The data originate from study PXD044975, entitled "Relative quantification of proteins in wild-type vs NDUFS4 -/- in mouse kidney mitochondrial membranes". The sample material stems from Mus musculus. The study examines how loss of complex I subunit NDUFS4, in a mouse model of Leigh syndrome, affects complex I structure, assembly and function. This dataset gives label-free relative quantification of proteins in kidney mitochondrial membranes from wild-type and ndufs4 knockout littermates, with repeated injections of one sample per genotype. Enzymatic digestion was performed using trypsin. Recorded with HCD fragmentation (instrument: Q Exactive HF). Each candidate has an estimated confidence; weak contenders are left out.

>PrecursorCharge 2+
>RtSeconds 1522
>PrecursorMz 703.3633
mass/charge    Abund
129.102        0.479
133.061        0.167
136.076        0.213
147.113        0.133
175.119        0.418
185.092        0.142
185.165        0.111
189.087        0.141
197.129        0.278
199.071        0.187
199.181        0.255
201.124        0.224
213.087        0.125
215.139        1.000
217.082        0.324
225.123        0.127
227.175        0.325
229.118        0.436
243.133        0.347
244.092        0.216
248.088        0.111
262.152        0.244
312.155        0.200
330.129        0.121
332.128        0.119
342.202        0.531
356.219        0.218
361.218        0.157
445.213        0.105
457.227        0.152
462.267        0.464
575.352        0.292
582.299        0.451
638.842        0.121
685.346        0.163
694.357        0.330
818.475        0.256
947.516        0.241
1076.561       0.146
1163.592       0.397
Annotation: 215.139 a_2, 462.267 y_4, 582.299 y_10^2+, 175.119 y_1, 1163.592 y_10, 243.133 b_2, 694.357 parent-H2O^2+, 217.082 internal SE, 575.352 y_5, 818.475 y_7, 262.152 y_2, 947.516 y_8, 201.124 internal LS, 312.155 b_3-H2O, 199.071 internal SE-H2O, 361.218 y_3, 1076.561 y_9, 189.087 internal SE-CO, 225.123 b_2-H2O, 638.842 y_11^2+
Interpretation: ELSEEDKLTVSR
Posterior probability: 99%
Lower-ranked matches: none
Chemical formula: C58H100N16O24
Matched intensity: 58%
Precursor neutral mass: 1404.712 Da
Cleavage: one end was not made by the enzyme